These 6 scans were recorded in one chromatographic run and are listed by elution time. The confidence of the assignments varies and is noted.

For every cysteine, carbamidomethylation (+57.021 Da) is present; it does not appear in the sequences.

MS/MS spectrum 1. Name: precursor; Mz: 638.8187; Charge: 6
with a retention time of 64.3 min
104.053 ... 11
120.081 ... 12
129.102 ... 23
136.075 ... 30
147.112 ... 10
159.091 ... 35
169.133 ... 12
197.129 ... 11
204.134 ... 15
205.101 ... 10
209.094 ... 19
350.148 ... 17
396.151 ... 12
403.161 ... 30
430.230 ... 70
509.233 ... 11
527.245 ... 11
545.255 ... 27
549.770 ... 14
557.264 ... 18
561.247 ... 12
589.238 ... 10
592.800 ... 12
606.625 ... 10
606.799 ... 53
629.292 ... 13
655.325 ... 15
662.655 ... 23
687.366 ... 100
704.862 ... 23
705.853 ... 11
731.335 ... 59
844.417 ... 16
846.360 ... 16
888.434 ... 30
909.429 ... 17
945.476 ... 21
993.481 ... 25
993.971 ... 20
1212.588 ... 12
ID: FPLGEKPGGDDVPVVTTMPAPHSVEDHKPEEEEKK at M+2 (possible, 60%)
Matched peaks: 147.112 [y1 +K], 888.434 [y7], 909.429 [y15++], 606.625 [y15+++], 993.481 [y17++ +PA], 662.655 [y17+++], 557.264 [b11++], 1212.588 [b12 +V], 606.799 [b12++], 655.325 [b13++ +P], 704.862 [b14++ +V], 129.102 [y1-H2O], 104.053 [imm(M)], 120.081 [imm(F)]

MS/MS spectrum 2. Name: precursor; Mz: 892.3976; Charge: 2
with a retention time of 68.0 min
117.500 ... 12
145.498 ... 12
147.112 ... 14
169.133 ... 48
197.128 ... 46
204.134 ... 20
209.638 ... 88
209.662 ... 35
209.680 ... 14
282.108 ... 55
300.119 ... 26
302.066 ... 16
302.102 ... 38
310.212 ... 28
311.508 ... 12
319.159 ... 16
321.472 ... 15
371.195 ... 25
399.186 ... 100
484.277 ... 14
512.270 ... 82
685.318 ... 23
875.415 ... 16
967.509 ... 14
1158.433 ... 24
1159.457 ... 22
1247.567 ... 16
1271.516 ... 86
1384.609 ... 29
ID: DSPVIIECSDFNSN(deam)GK at M+1 (likely, 70%)
Matched peaks: 147.112 [y1 +K], 204.134 [y2 +G], 319.159 [y3 +N(deam)], 1158.433 [y10], 1271.516 [y11 +I], 1384.609 [y12 +I], 300.119 [b3 +DSP], 399.186 [b4 +V], 512.270 [b5 +I], 282.108 [b3-H2O], 484.277 [a5], 169.133 [internal-PV-CO], 197.128 [internal-PV], 310.212 [internal-PVI]

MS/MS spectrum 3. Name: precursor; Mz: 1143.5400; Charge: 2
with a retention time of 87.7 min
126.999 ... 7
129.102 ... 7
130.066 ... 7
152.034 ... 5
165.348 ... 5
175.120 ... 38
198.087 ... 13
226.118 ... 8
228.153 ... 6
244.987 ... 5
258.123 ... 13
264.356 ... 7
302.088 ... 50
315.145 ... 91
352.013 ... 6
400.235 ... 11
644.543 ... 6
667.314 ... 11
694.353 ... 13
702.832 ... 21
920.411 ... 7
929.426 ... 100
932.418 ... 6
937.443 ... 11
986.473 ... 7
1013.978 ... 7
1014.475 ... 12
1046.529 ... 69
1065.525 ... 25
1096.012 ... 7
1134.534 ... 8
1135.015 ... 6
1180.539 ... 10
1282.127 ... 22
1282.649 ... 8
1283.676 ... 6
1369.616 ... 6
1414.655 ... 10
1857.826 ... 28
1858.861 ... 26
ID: AWGLPQSMSFDKNEGAYLDR at M+1 (probable, 90%)
Matched peaks: 175.120 [y1 +R], 694.353 [y6], 937.443 [y8 +NE], 1065.525 [y9 +K], 1180.539 [y10 +D], 1414.655 [y12 +SF], 1857.826 [y16], 929.426 [y16++], 1014.475 [y18++ +GL], 258.123 [b2 +AW], 315.145 [b3 +G], 920.411 [y8-NH3], 1134.534 [p-NH3++], 226.118 [internal-PQ]

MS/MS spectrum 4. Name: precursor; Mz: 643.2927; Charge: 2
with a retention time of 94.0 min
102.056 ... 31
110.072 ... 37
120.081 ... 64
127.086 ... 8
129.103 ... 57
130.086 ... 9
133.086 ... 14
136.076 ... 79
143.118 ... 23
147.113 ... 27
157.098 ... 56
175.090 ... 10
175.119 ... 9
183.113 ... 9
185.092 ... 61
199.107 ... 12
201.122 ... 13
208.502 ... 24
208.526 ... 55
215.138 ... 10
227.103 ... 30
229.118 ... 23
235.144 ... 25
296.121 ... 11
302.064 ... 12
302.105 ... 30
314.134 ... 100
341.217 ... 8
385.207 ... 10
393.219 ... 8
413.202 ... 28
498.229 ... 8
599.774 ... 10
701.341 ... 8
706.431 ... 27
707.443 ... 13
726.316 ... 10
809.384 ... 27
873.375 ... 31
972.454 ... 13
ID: SPEVFDW(diox)M(ox)VK (probable, 85%)
Matched peaks: 147.113 [y1 +K], 393.219 [y3 +M(ox)V], 726.316 [y5 +DW(diox)], 873.375 [y6 +F], 972.454 [y7 +V], 599.774 [y9++ +PE], 185.092 [b2 +SP], 314.134 [b3 +E], 413.202 [b4 +V], 129.103 [y1-H2O], 130.086 [y1-NH3], 809.384 [y6-CH4SO], 296.121 [b3-H2O], 157.098 [a2], 385.207 [a4], 199.107 [internal-PE-CO], 201.122 [internal-EV-CO], 227.103 [internal-PE], 229.118 [internal-EV], 102.056 [imm(E)], 120.081 [imm(F)]

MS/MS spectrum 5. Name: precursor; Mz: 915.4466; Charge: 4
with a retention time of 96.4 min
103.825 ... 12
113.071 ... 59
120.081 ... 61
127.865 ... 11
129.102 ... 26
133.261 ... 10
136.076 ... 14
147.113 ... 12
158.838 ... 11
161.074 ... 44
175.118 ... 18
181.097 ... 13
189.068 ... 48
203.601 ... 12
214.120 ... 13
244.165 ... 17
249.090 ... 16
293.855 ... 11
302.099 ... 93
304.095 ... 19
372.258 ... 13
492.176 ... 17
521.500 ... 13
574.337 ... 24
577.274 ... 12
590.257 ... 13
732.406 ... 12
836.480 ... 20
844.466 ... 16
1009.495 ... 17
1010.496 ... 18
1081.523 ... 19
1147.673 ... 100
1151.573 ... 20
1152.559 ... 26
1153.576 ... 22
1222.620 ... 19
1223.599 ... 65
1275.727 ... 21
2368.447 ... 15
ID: GMDSGFAADDQYNLYDKGLFTAQPTLSTLYKPK at M+3 (likely, 70%); GMDSGFAADDQYN(deam)LYDKGLFTAQPTLSTLYKPK at M+2 (unlikely, 15%)
The 1 Da shift has two readings: isotope or deamidation.
Matched peaks, taking the likeliest candidate: 147.113 [y1 +K], 244.165 [y2 +P], 372.258 [y3 +K], 836.480 [y7], 1147.673 [y10 +PTL], 574.337 [y10++], 1275.727 [y11 +Q], 189.068 [b2 +GM], 304.095 [b3 +D], 129.102 [y1-H2O], 161.074 [a2], 302.099 [internal-ADD], 120.081 [imm(F)], 136.076 [imm(Y)]

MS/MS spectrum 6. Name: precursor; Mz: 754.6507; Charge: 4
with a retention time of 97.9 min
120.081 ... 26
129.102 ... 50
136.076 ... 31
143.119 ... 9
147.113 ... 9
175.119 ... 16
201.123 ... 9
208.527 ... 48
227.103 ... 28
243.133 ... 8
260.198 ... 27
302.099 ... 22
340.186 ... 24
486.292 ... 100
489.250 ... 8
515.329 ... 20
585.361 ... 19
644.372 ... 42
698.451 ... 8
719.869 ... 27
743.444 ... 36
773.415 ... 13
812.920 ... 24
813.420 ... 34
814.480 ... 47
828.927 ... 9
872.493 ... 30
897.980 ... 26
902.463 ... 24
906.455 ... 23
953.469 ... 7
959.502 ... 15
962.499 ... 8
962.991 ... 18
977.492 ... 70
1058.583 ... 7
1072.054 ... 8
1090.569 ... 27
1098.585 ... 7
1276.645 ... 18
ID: KGVELESYAIEGISVGGHETCVIVPELK at M+2 (likely, 75%); VKPGVEYVPELFDEQKDQVAVEQVLR at M+1 (unlikely, 15%)
The evidence is split between these peptides.
Matched peaks, taking the likeliest candidate: 147.113 [y1 +K], 260.198 [y2 +L], 486.292 [y4 +PE], 585.361 [y5 +V], 698.451 [y6 +I], 1058.583 [y9 +TCV], 719.869 [y13++], 812.920 [y15++ +SV], 897.980 [y17++ +GI], 962.499 [y18++ +E], 906.455 [b8], 977.492 [b9 +A], 489.250 [b9++], 1090.569 [b10 +I], 1276.645 [b12 +EG], 129.102 [y1-H2O], 201.123 [internal-IS], 227.103 [internal-PE], 243.133 [internal-EL], 340.186 [internal-PEL], 136.076 [imm(Y)], 813.420 [y15++ iso1]

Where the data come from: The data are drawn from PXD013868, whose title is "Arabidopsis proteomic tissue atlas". Organism of origin: Arabidopsis thaliana. Digestion protease: trypsin. Setup: Q Exactive HF, HCD.